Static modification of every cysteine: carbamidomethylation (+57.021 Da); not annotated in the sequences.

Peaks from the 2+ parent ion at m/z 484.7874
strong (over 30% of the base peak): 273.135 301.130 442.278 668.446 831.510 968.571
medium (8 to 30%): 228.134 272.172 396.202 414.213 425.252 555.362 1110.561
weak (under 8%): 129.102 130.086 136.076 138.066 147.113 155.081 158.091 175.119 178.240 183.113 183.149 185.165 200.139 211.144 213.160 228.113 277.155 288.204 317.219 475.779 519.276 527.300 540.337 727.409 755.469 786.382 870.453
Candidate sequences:
1. HYLLPLGR: 99%
Molecular formula: C46H73N13O10; Calculated monoisotopic mass: 967.5603 Da; Explained intensity: 77%; Bond coverage: 5 of 7; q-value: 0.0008; Precursor neutral mass: 967.560 Da; Termini: one end was not made by the enzyme; Order not shown by the fragments: P5-G7
Ions assigned: 136.076 is immonium Y | 158.091 is y1-NH3 | 175.119 is y1 | 183.149 is int(LP-CO) | 211.144 is int(LP) | 273.135 is a2 | 277.155 is int(YL) | 301.130 is b2 | 396.202 is b3-H2O | 414.213 is b3 | 425.252 is y4-NH3 | 442.278 is y4 | 475.779 is precursor-H2O++ | 527.300 is b4 | 555.362 is y5 | 668.446 is y6 | 831.510 is y7 | 968.571 is precursor

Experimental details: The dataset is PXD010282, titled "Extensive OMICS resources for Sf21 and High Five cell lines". The study's record names Spodoptera frugiperda and Trichoplusia ni. Conditions of this sample: strain: High Five; material: cells; extract: tryptic peptides, high pH reversed-phase prefractionated; method: MaxQuant Andromeda peak list, HCD FTMS. Proteins were digested with trypsin. Fragments with a clear isotope pattern were recalculated as singly charged ions.